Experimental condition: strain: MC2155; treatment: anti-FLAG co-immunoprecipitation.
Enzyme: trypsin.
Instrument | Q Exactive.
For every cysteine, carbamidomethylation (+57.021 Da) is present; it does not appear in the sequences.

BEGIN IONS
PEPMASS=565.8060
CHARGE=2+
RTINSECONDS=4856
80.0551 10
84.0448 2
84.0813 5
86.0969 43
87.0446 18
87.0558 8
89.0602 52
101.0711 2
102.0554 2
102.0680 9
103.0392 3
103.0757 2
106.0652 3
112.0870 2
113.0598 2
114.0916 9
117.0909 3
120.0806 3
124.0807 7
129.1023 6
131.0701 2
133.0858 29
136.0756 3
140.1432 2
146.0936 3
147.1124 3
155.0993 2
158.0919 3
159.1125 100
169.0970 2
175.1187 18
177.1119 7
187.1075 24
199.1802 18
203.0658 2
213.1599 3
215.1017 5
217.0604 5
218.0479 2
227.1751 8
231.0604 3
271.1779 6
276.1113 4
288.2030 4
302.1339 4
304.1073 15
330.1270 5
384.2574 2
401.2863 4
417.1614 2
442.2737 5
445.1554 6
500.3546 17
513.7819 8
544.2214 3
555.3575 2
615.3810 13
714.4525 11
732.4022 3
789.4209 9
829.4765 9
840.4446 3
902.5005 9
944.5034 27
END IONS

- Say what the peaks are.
  immonium L/I = 86.0969; immonium R-17 = 112.0870; y(1)-17 = 158.0919; a(2) = 159.1125; b(2)-18 = 169.0970; y(1) = 175.1187; b(2) = 187.1075; internal-LL-28 = 199.1802; internal-DD-28 = 203.0658; internal-VL = 213.1599; internal-VD = 215.1017; internal-LL = 227.1751; internal-DD = 231.0604; y(2)-17 = 271.1779; y(2) = 288.2030; b(3) = 302.1339; internal-VDD = 330.1270; y(3)-17 = 384.2574; y(3) = 401.2863; b(4) = 417.1614; internal-DDVD = 445.1554; y(4) = 500.3546; y(5) = 615.3810; y(6) = 714.4525; y(7) = 829.4765; y(8) = 944.5034

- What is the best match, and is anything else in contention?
  SVDDVDVLLR
How sure: 99%

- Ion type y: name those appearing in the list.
  y1, y2, y3, y4, y5, y6, y7 and y8.

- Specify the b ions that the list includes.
  b2, b3 and b4.

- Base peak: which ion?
  m/z 159.1125, ion a(2), the first 2 residues (SV), charge 1+, minus CO.